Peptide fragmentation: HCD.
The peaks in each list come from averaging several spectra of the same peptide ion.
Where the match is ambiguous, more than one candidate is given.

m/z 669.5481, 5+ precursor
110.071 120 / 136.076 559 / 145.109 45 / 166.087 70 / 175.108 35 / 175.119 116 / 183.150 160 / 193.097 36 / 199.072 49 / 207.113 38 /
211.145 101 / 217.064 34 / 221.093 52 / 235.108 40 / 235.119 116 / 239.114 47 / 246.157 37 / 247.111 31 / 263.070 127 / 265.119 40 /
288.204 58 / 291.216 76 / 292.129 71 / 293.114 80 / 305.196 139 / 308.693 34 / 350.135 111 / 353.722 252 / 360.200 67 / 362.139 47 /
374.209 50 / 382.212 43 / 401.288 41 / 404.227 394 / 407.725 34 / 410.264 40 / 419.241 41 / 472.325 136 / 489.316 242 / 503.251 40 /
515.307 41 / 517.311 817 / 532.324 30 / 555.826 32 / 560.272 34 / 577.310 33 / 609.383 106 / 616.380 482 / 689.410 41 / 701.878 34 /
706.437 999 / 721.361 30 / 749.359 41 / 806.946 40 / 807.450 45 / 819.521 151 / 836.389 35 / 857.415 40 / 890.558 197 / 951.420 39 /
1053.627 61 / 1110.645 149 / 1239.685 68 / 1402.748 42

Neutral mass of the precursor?
Computed: 3342.704 Da. Method: (m/z − 1.00728) × 5.

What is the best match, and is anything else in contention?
{"[iTRAQ4plex]-TTGIVM[Oxidation]DSGDGVTHTVPIYEGYALPHAILR": "confident"}

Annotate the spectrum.
175.119 = y1, 288.204 = y2, 401.288 = y3, 472.325 = y4, 609.383 = y5, 305.196 = y5^2+, 706.437 = y6, 353.722 = y6^2+, 819.521 = y7, 410.264 = y7^2+, 890.558 = y8, 1053.627 = y9, 1110.645 = y10, 555.826 = y10^2+, 1239.685 = y11, 1402.748 = y12, 701.878 = y12^2+, 806.946 = y14^2+, 246.157 = b1, 404.227 = b3, 517.311 = b4, 616.380 = b5, 689.410 = y6-NH3, 857.415 = b16-H2O^2+, 489.316 = a4, 183.150 = int(PI-CO), 193.097 = int(GY-CO), 207.113 = int(YA-CO), 211.145 = int(PI), 221.093 = int(GY), 235.108 = int(YA), 235.119 = int(PH), 239.114 = int(TH), 247.111 = int(VM[Oxidation]), 263.070 = int(M[Oxidation]D), 265.119 = int(YE-CO), 292.129 = int(GYA), 293.114 = int(YE), 350.135 = int(YEG), 360.200 = int(IVM[Oxidation]), 362.139 = int(VM[Oxidation]D), 374.209 = int(PIY), 419.241 = int(ALPH), 503.251 = int(PIYE), 532.324 = int(PHAIL), 560.272 = int(PIYEG), 110.071 = immonium H, 136.076 = immonium Y, 145.109 = tag ion, 807.450 = y14^2+ M+1

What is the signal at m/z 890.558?
The ion y8 gives the peak at m/z 890.558; it corresponds to the last 8 residues (ALPHAILR), charge 1+.